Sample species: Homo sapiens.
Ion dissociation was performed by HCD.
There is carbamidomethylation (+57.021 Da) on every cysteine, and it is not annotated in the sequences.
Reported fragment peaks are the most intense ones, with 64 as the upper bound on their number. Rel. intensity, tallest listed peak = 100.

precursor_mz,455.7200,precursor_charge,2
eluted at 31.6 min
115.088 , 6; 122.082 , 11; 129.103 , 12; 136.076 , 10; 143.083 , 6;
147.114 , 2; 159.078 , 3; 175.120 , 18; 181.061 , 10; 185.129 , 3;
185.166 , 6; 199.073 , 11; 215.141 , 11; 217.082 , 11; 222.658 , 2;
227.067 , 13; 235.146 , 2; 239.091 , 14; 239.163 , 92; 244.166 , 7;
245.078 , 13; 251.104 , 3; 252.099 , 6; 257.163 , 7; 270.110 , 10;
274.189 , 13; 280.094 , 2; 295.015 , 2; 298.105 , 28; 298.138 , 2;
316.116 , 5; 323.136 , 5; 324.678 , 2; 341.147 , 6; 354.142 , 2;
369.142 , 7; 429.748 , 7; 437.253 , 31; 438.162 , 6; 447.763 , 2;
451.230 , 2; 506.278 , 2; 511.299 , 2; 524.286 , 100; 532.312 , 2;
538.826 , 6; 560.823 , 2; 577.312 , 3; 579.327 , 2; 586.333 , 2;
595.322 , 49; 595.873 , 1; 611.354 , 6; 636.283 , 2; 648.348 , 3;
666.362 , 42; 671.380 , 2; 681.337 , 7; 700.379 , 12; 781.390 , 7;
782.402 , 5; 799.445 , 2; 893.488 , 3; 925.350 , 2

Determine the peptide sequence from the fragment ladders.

The neutral mass of the precursor (m/z 455.7200, 2+) is 909.425 Da.

y ladder (C-terminus first), start = water + proton (19.018):
y1 175.120: +156.102 = R
y2 274.189: +99.069 = V
y3 437.253: +163.064 = Y
y4 524.286: +87.033 = S
y5 595.322: +71.036 = A
y6 666.362: +71.040 = A
y7 781.390: +115.028 = D
Delta mass, final y ion to intact peptide (MH+): 129.04 = E

Reading from the N-terminal end, the b series starts at a proton (1.007):
b2 245.078: +244.071 = a gap that could be D + E, or M(+15.99) + P
b3 316.116: +71.038 = A

Record: peptide EDAASYVR, matched; mass 909.419 Da, calculated.

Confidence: 0.99
What each peak is: 115.09 -> internal AA-CO, 136.08 -> imm. Y, 143.08 -> internal AA, 159.08 -> internal AS, 175.12 -> y1, 217.08 -> a2, 227.07 -> b2-H2O, 245.08 -> b2, 251.10 -> internal SY, 257.16 -> y2-NH3, 274.19 -> y2, 298.11 -> b3-H2O, 316.12 -> b3, 324.68 -> y6-H2O++, 369.14 -> b4-H2O, 437.25 -> y3, 506.28 -> y4-H2O, 524.29 -> y4, 577.31 -> y5-H2O, 595.32 -> y5, 648.35 -> y6-H2O, 666.36 -> y6, 781.39 -> y7